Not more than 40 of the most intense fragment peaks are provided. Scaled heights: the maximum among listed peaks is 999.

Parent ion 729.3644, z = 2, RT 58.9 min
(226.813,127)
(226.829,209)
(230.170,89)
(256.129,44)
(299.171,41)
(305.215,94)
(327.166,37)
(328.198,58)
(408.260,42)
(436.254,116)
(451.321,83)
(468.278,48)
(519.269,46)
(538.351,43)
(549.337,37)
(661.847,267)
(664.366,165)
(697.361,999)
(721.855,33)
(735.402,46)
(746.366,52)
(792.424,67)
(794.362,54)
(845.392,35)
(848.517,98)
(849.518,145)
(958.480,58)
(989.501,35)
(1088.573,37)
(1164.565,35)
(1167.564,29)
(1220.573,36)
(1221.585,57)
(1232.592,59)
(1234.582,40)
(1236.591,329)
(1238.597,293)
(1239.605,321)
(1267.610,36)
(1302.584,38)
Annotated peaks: precursor-CH4SO 2+ = 697.36, b3 = 664.37, b1 = 436.25, whole tag = 305.22, b5 = 792.42, y9-CH4SO = 958.48, y7 = 794.36, b4 = 735.40, y4 = 519.27, a1 = 408.26, b8-CH4SO = 1088.57, b2 = 549.34, b7-CH4SO = 989.50, y8-CH4SO = 845.39
Leading candidate: (+304.21)-MLDAGM(+15.99)NVMR [85%]; or (+304.21)-MLDAGMNVM(+15.99)R [5%]
The doubt is over which residue is modified.
Matched intensity: 41%
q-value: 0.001
Measured neutral mass: 1456.714 Da
Stretches of unproven order: N7-R10

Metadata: Digest: trypsin. Instrument used: Orbitrap Fusion Lumos.